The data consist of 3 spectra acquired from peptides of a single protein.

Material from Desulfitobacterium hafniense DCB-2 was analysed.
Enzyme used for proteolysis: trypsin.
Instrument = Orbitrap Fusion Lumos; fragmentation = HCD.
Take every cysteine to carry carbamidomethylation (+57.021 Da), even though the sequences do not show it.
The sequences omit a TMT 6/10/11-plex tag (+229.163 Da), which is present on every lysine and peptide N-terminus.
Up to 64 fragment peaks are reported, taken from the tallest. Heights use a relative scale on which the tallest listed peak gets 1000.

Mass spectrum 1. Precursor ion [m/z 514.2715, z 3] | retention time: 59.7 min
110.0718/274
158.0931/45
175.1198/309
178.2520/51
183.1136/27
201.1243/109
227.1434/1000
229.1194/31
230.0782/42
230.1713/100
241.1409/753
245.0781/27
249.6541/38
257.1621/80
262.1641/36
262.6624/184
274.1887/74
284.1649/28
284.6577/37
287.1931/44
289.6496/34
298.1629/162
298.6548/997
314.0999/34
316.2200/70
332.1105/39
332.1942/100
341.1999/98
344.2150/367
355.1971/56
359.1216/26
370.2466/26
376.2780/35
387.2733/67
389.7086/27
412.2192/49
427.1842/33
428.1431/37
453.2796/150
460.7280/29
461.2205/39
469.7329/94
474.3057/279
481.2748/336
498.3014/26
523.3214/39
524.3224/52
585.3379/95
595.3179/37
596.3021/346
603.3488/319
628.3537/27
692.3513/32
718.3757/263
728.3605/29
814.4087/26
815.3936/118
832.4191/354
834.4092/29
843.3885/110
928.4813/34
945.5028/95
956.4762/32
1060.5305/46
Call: GGHN[+0.9840]LNDESLVR
P(correct): 99%
Other contenders: none
Fragment annotation: [(110.0718, "imm. H"), (158.0931, "y1-NH3"), (175.1198, "y1"), (183.1136, "internal-SL-H2O"), (201.1243, "internal-SL"), (229.1194, "internal-N[+0.9840]L"), (230.0782, "internal-ND"), (230.1713, "cleaved tag"), (241.1409, "b3++"), (245.0781, "internal-DE"), (257.1621, "y2-NH3"), (274.1887, "y2"), (287.1931, "b1"), (289.6496, "b4-H2O++"), (298.6548, "b4++"), (314.0999, "internal-DES-H2O"), (316.2200, "a2"), (332.1105, "internal-DES"), (344.2150, "b2"), (355.1971, "b5++"), (359.1216, "internal-NDE"), (370.2466, "y3-NH3"), (387.2733, "y3"), (412.2192, "b6++"), (453.2796, "a3"), (460.7280, "b7-H2O++"), (461.2205, "b7-NH3++"), (469.7329, "b7++"), (474.3057, "y4"), (481.2748, "b3"), (585.3379, "y5-H2O"), (596.3021, "b4"), (603.3488, "y5"), (718.3757, "y6"), (814.4087, "y7-H2O"), (815.3936, "y7-NH3"), (832.4191, "y7"), (928.4813, "y8-NH3"), (945.5028, "y8"), (1060.5305, "y9")]

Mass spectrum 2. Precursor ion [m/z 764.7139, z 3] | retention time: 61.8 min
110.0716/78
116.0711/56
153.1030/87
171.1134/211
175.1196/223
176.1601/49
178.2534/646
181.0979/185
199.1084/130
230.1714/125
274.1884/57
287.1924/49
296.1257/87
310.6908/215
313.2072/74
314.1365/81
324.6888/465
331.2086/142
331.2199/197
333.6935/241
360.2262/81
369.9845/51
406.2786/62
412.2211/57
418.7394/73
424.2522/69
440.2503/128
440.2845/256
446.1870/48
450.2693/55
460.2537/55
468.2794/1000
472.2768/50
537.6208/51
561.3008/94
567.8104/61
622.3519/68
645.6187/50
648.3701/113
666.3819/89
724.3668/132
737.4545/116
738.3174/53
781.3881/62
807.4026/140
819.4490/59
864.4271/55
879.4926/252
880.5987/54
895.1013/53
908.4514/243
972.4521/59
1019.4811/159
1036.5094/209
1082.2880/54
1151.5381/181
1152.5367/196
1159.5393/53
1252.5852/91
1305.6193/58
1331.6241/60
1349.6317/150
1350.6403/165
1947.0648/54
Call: THPTVNPTDQTM[+15.9949]YTEGVR
P(correct): 98%
Other contenders: none
Fragment annotation: [(110.0716, "imm. H"), (171.1134, "internal-PT-CO"), (175.1196, "y1"), (181.0979, "internal-PT-H2O"), (199.1084, "internal-PT"), (230.1714, "cleaved tag"), (274.1884, "y2"), (296.1257, "internal-PTD-H2O"), (314.1365, "internal-PTD"), (324.6888, "b4-H2O++"), (331.2086, "y3"), (331.2199, "b1"), (333.6935, "b4++"), (412.2211, "internal-PTVN"), (440.2503, "b6++"), (440.2845, "a2"), (446.1870, "internal-TDQT"), (450.2693, "b2-H2O"), (460.2537, "y4"), (468.2794, "b2"), (561.3008, "y5"), (648.3701, "b4-H2O"), (666.3819, "b4"), (724.3668, "y6"), (807.4026, "y7-CH4SO"), (879.4926, "b6"), (908.4514, "y8-CH4SO"), (972.4521, "y8"), (1036.5094, "y9-CH4SO"), (1151.5381, "y10-CH4SO"), (1152.5367, "y10-CH4SO iso1"), (1252.5852, "y11-CH4SO"), (1349.6317, "y12-CH4SO"), (1350.6403, "y12-CH4SO iso1")]

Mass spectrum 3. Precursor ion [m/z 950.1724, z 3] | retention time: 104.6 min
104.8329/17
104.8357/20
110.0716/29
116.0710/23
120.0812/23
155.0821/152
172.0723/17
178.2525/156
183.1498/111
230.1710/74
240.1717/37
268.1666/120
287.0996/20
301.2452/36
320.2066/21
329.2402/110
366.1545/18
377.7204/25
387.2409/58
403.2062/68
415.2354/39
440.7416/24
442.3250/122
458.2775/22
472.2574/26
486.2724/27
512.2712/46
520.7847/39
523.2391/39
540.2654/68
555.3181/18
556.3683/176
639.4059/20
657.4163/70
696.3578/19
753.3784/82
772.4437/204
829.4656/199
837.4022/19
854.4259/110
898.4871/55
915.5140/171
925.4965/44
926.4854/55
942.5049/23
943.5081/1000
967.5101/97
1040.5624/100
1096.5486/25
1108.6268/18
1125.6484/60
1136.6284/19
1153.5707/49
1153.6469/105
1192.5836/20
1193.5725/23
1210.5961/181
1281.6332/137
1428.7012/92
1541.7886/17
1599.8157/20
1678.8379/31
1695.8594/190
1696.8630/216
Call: VLNTDGNPIPGLFAGGEITGGVHGGNR
P(correct): 99%
Other contenders: none
Fragment annotation: [(110.0716, "imm. H"), (120.0812, "imm. F"), (155.0821, "internal-PG"), (172.0723, "internal-GN"), (230.1710, "cleaved tag"), (268.1666, "internal-IPG"), (287.0996, "internal-DGN"), (301.2452, "a1"), (329.2402, "b1"), (366.1545, "internal-HGGN"), (403.2062, "y4"), (415.2354, "internal-PGLF"), (442.3250, "b2"), (486.2724, "internal-PGLFA"), (523.2391, "y5-NH3"), (540.2654, "y5"), (556.3683, "b3"), (639.4059, "b4-H2O"), (657.4163, "b4"), (696.3578, "y7"), (753.3784, "y8"), (772.4437, "b5"), (829.4656, "b6"), (837.4022, "y9-NH3"), (854.4259, "y9"), (915.5140, "a7"), (925.4965, "b7-H2O"), (926.4854, "b7-NH3"), (943.5081, "b7"), (967.5101, "y10"), (1040.5624, "b8"), (1096.5486, "y11"), (1125.6484, "a9"), (1136.6284, "b9-NH3"), (1153.5707, "y12"), (1153.6469, "b9"), (1192.5836, "y13-H2O"), (1193.5725, "y13-NH3"), (1210.5961, "y13"), (1281.6332, "y14"), (1428.7012, "y15"), (1541.7886, "y16"), (1678.8379, "y18-NH3"), (1695.8594, "y18"), (1696.8630, "y18 iso1")]

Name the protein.
Urocanate reductase (Dhaf_4309, B8FUP4).

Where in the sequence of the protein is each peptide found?
GGHNLNDESLVR (116-127), THPTVNPTDQTMYTEGVR (280-297), VLNTDGNPIPGLFAGGEITGGVHGGNR (434-460).

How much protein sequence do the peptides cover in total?
They account for 57 of the protein's 598 residues (10%).